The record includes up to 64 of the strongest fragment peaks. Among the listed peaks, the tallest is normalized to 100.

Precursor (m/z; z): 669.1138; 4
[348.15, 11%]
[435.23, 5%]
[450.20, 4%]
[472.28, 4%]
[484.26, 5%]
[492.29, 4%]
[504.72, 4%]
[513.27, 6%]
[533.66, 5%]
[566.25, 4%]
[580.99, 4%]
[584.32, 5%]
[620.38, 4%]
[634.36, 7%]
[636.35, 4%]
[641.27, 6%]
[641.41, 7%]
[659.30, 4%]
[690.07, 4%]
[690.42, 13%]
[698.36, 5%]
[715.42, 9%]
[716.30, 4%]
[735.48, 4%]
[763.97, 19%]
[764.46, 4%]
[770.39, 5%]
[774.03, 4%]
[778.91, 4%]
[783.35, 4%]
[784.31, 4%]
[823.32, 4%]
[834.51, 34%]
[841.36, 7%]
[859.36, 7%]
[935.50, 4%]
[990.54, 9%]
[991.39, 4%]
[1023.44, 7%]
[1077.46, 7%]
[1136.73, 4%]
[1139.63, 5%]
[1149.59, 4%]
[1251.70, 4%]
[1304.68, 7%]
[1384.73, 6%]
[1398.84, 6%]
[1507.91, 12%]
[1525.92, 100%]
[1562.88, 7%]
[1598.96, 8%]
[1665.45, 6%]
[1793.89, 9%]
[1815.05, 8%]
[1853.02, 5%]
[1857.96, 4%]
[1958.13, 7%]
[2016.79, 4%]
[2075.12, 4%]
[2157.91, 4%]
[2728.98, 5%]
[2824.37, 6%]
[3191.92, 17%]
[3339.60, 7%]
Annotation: y10²⁺ 641.41; y12 +PF 1525.92; y14²⁺ +AA 834.51; y15 +F 1815.05; b3 +M(+15.99)TV 348.15; b8 859.36; b10 +FA 1077.46; b8-H2O 841.36; int. HQLL 492.29
Top candidate: M(+15.99)TVYFGSGFAAPFFIVRHQLLKK (confidence 90%)
Calculated monoisotopic mass: 2672.4301 Da; Error: -1.5 ppm; Cleavages seen: 6 of 22; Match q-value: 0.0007; Measured neutral mass: 2672.426 Da

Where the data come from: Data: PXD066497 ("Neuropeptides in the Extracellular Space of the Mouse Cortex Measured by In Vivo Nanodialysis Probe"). Source organism: Mus musculus. Keep in mind that nobody digested this sample with a protease before measuring it. The instrument used was timsTOF Pro.